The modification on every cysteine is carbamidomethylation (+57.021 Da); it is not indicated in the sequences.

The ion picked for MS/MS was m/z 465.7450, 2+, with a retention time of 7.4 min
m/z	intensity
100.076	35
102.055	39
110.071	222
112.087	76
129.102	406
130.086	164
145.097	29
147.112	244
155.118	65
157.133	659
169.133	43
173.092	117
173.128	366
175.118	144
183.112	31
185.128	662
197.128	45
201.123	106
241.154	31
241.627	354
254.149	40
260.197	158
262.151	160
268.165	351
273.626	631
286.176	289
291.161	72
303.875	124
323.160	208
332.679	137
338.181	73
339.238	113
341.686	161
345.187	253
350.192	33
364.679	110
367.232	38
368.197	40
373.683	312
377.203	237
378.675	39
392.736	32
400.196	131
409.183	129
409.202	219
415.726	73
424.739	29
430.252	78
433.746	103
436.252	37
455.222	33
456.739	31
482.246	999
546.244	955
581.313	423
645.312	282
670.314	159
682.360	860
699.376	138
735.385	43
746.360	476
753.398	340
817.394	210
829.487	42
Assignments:
m/z 110.071: imm H
m/z 112.087: imm R-NH3
m/z 145.097: internal AT-CO
m/z 157.133: a2
m/z 173.092: internal AT
m/z 173.128: internal TV-CO
m/z 175.118: y1
m/z 183.112: internal TV-H2O
m/z 185.128: b2
m/z 201.123: internal TV
m/z 241.627: y4-CH4SO++
m/z 262.151: y2
m/z 268.165: b3-H2O
m/z 273.626: y4++
m/z 286.176: b3
m/z 291.161: y5-CH4SO++
m/z 323.160: y5++
m/z 338.181: internal TVH
m/z 341.686: y6-CH4SO++
m/z 345.187: y3-CH4SO
m/z 364.679: y6-H2O++
m/z 367.232: b4-H2O
m/z 373.683: y6++
m/z 377.203: y7-CH4SO++
m/z 400.196: y7-H2O++
m/z 409.183: y3
m/z 409.202: y7++
m/z 433.746: precursor-CH4SO++
m/z 456.739: precursor-H2O++
m/z 482.246: y4-CH4SO
m/z 546.244: y4
m/z 581.313: y5-CH4SO
m/z 645.312: y5
m/z 682.360: y6-CH4SO
m/z 746.360: y6
m/z 753.398: y7-CH4SO
m/z 817.394: y7
Rank 1: LATVHM(+15.99)SR
Match confidence: 99%
Modifications: oxidation on M6 | Formula: C38H67N13O12S | Monoisotopic mass: 929.4753 Da | Share of listed intensity explained: 82% | Cleavages seen: 7 of 7 | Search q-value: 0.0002 | Protein match: Putative lipid scramblase CLPTM1 (CLPTM1, O96005) | Taxon: Homo sapiens

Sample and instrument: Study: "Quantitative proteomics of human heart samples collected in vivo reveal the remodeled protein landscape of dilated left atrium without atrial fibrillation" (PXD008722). The sample material stems from Homo sapiens. Sample conditions: material: right atrium biopsy; clinical group: mitral valve regurgitation; fraction: 12. The peptides result from digestion with trypsin. Which instrument and fragmentation? Q Exactive and HCD.